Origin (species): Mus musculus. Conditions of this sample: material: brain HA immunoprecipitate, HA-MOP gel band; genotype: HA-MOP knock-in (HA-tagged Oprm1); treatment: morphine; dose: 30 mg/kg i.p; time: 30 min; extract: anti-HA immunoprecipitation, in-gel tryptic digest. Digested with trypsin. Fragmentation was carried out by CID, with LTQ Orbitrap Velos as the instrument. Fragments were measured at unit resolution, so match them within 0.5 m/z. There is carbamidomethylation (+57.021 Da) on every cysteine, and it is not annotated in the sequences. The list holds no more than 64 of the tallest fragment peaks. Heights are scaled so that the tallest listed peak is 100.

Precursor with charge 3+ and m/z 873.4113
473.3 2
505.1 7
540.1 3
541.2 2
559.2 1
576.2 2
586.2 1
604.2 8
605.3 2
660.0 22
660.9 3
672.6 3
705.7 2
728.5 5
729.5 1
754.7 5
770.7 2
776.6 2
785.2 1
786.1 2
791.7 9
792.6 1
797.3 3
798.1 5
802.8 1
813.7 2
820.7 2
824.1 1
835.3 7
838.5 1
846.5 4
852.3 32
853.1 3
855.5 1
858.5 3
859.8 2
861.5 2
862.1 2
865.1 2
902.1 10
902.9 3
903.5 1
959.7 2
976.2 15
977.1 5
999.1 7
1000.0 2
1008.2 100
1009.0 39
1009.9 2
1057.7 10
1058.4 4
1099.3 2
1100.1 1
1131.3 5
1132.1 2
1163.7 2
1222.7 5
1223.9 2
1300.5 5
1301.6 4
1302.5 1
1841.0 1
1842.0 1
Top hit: DLEM(+15.99)VPDSM(+15.99)LHPSTERPTFIDR, probability 90%
Formula: C111H176N30O39S2
Calculated mass: 2617.2152 Da
Precursor mass error: -1.2 ppm
Explained intensity: 55%
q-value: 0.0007
Protein match: Zinc finger protein Eos (Ikzf4, Q8C208)
Position in protein: 294-315
Stretches of unproven order: L2-E3, S8-L10, P12-D21
Labelled peaks:
ion	m/z
y17++	1008.2
y11++	660.0
y15++	902.1
y18++	1057.7
y20-H2O+++ or y20-NH3+++	791.7
b5	604.2
y21+++	835.3
y17-H2O++	999.1
b4	505.1
y19+++	754.7
y12++	728.5
b11	1300.5
b21++	1222.7
y19++	1131.3
b11 13C	1301.6
y17+++	672.6
a5	576.2
y16++	959.7
b5 13C	605.3